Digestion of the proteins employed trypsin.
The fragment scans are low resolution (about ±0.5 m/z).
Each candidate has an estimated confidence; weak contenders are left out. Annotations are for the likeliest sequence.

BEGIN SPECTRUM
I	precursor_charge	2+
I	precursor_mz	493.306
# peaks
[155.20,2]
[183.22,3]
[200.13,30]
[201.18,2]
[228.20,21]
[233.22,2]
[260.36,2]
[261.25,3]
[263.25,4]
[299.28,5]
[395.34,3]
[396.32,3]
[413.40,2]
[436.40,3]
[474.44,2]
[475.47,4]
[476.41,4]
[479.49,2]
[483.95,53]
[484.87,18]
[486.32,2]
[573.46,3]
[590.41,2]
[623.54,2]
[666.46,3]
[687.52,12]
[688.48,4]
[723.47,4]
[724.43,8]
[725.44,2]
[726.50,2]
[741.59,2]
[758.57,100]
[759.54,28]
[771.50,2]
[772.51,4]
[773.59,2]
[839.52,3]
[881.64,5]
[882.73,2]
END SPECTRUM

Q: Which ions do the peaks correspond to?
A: 573.46 y5; 687.52 y6; 758.57 y7; 436.40 y8++; 228.20 b2; 299.28 b3; 839.52 b8; 395.34 b4-H2O; 200.13 a2; 483.95 precursor-H2O++; 688.48 y6 isotope; 759.54 y7 isotope

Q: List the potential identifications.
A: NIANSILIK
ID confidence: 0.99

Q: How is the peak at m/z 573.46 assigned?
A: At m/z 573.46: y5, corresponding to the last 5 residues (SILIK), charge 1+.